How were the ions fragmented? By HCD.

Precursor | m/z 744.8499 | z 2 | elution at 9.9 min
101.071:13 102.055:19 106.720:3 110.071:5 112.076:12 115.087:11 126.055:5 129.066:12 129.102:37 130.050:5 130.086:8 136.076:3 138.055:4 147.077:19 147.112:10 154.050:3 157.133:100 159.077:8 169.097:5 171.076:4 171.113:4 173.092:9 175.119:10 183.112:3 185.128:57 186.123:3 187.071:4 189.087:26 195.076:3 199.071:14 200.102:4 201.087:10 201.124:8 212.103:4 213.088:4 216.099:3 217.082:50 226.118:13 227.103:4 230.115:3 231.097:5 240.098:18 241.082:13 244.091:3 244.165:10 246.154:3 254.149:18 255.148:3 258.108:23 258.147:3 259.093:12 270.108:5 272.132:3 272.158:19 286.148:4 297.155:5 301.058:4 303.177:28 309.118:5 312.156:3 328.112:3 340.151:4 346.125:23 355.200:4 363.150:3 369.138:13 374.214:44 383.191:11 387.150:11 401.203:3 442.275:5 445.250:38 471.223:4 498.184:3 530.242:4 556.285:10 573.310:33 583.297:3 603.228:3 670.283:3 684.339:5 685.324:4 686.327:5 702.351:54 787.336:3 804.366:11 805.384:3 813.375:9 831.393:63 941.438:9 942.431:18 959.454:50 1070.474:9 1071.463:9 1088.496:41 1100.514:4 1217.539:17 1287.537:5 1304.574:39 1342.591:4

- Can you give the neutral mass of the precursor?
  1487.685 Da, calculated as (m/z − 1.00728) × 2.

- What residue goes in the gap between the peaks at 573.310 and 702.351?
  A difference of 129.041 is observed; it matches glutamate (E), residue mass 129.043.

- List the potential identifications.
  ALSEEQEEQAARQ
Chance of being right: 99%
Other candidates: none in contention

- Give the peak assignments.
  101.07 [immonium Q], 102.06 [immonium E], 129.07 [y1-H2O], 130.05 [y1-NH3], 147.08 [y1], 157.13 [a2], 183.11 [int LS-H2O], 185.13 [b2], 189.09 [int SE-CO], 199.07 [int SE-H2O], 200.10 [int QA], 201.12 [int LS], 217.08 [int SE], 230.12 [int EQ-CO], 231.10 [int EE-CO], 240.10 [int EQ-H2O], 241.08 [int EE-H2O], 244.17 [a3], 254.15 [b3-H2O], 258.11 [int EQ], 259.09 [int EE], 272.16 [b3], 286.15 [y2-NH3], 303.18 [y2], 328.11 [int SEE-H2O], 346.13 [int SEE], 369.14 [int EEQ-H2O], 374.21 [y3], 383.19 [b4-H2O], 387.15 [int EEQ], 401.20 [b4], 445.25 [y4], 471.22 [y8-H2O 2+], 530.24 [b5], 556.29 [y5-NH3], 573.31 [y5], 684.34 [y6-H2O], 685.32 [y6-NH3], 702.35 [y6], 831.39 [y7], 941.44 [y8-H2O], 942.43 [y8-NH3], 959.45 [y8], 1071.46 [y9-NH3], 1088.50 [y9], 1217.54 [y10], 1287.54 [y11-NH3], 1304.57 [y11]